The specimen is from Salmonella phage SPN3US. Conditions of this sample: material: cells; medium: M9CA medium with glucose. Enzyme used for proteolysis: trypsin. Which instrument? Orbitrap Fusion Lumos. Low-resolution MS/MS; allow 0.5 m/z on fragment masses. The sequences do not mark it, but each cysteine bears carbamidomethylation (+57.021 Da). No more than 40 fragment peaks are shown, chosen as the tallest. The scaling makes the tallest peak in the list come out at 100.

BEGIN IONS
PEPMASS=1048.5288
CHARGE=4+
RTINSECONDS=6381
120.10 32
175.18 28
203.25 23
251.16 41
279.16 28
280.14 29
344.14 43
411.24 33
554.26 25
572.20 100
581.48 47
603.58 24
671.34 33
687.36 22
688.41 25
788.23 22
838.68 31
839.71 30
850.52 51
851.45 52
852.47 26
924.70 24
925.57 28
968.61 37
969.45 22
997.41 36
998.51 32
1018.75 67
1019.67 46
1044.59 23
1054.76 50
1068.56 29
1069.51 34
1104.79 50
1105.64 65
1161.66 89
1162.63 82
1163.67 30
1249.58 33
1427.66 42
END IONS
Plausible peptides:
1) FMAQMLTHISGDKPVTILTATSGDTGAAVAHAFYGLENVR (90%)
Mods: none | Chemical formula: C185H292N50O57S2 | Calculated mass: 4190.0929 Da | Matched intensity: 38% | Measured neutral mass: 4190.086 Da
Peak labels:
ion	m/z
imm. F	120.10
y1	175.18
a2	251.16
b2	279.16
y6++	344.14
y10++	603.58
y6	687.36
y12++	688.41
y15++	788.23
y16++	838.68
y7	850.52
y18++	924.70
y8	997.41
y20++	1018.75
y9	1068.56
y22++	1104.79
b24-H2O++	1249.58